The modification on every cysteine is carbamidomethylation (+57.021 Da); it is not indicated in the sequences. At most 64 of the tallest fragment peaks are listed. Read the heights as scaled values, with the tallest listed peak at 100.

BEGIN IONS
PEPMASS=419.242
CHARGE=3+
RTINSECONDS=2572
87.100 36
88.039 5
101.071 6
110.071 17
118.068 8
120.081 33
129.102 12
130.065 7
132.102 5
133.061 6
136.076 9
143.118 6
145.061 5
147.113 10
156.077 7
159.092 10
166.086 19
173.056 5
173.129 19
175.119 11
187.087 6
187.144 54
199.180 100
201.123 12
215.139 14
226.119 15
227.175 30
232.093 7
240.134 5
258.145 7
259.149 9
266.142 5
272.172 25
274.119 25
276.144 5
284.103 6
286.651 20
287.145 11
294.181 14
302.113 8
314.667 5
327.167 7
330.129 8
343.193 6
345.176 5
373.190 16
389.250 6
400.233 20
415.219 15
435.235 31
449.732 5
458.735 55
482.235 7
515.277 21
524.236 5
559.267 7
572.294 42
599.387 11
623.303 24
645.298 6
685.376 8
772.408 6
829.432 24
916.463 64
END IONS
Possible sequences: {"ILISGSIHYPR": 0.50, "ILLSGSIHYPR": 0.50}
These differ only by I and L, which have the same mass.
Observed mass: 1254.704 Da
Annotation (top candidate): 110.07 is imm(H); 136.08 is imm(Y); 145.06 is int(SG); 173.13 is int(IS-CO); 175.12 is y1; 199.18 is a2; 201.12 is int(IS); 227.18 is b2; 232.09 is int(SGS); 240.13 is int(ISG-H2O); 258.15 is int(ISG); 272.17 is y2; 286.65 is y4 2+; 343.19 is y5 2+; 345.18 is int(ISGS); 415.22 is y7 2+; 435.24 is y3; 449.73 is y8-H2O 2+; 458.74 is y8 2+; 515.28 is y9 2+; 572.29 is y4; 685.38 is y5; 772.41 is y6; 829.43 is y7; 916.46 is y8

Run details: Conditions of this sample: organism: Arabidopsis thaliana; strain: Columbia; material: leaf apoplastic fluid; genotype: wild type; extract: Lys-C/trypsin digest. The proteins were cleaved with trypsin. Instrument and fragmentation method: Q Exactive, HCD.